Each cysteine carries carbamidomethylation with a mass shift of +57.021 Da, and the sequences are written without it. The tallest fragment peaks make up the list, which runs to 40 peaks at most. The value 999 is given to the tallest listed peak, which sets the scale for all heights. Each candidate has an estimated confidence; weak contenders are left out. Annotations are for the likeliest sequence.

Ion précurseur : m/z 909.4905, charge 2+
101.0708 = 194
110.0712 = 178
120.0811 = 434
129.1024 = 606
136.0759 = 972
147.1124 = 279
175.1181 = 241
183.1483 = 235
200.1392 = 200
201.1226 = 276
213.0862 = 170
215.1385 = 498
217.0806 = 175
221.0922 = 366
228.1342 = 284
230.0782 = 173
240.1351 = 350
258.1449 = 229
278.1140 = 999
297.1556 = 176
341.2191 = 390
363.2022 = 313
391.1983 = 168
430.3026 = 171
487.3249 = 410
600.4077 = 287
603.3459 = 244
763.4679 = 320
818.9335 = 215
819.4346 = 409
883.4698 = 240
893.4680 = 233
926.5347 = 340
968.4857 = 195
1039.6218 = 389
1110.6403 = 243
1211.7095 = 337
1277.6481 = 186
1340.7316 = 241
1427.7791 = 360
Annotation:
b_3 278.1140
imm(Y) 136.0759
y_1-H2O 129.1024
y_5 487.3249
y_16-NH3^2 819.4346
IGGI internal 341.2191
y_9 1039.6218
b_2 221.0922
y_13 1427.7791
GLS-H2O internal 240.1351
y_8 926.5347
y_11 1211.7095
y_7 763.4679
a_4 363.2022
y_6 600.4077
GGL internal 228.1342
y_1 147.1124
LS internal 201.1226
GLS internal 258.1449
SE internal 217.0806
y_4 430.3026
b_4 391.1983
Potential peptides:
1. YGGLSETALYYIGGIIK, probability 0.99
Modifications: none | Mass error: +2.9 ppm | Share of listed intensity explained: 66% | Backbone bonds with an ion: 11 of 16 | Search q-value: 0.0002

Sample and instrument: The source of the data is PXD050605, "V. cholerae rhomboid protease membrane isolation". The sample under study is from Vibrio cholerae O1 biovar El Tor str. N16961. Recorded for this sample: strain: N16961; material: membrane fraction; fraction: gel band 10. Enzymatic digestion was performed using trypsin. Source instrument: Orbitrap Fusion Lumos.